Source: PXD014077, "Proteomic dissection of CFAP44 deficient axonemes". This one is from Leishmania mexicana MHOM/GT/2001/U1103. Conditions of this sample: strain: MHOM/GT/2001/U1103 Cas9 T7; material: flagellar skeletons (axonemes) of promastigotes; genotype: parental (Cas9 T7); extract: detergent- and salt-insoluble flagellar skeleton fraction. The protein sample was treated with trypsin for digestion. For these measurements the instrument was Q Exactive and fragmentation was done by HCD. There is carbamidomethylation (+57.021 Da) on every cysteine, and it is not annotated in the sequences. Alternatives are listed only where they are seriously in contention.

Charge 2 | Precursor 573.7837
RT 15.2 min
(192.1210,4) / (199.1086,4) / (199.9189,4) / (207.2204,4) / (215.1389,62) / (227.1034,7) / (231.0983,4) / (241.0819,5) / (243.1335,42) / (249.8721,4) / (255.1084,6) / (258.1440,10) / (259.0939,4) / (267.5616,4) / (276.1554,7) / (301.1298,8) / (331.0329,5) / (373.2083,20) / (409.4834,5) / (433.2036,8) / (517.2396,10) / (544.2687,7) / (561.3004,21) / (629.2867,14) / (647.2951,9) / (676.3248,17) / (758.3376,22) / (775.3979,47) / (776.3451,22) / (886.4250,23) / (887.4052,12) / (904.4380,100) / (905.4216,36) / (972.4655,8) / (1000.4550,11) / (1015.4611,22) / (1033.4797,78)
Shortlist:
1. IEEVDREEK (firm, 99%)
Modified residues: none
Precursor mass error: -3.1 ppm
Explained intensity: 72%
Precursor neutral mass: 1145.553 Da
Order not fixed by the main ion series: R6-E7
Labelled peaks:
215.1389  a(2)
231.0983  internal-EE-CO
241.0819  internal-EE-H2O
243.1335  b(2)
258.1440  y(2)-H2O
259.0939  internal-EE
276.1554  y(2)
517.2396  y(8)²⁺
544.2687  y(4)-NH3
561.3004  y(4)
676.3248  y(5)
775.3979  y(6)
886.4250  y(7)-H2O
887.4052  y(7)-NH3
904.4380  y(7)
972.4655  a(8)
1000.4550  b(8)
1015.4611  y(8)-H2O
1033.4797  y(8)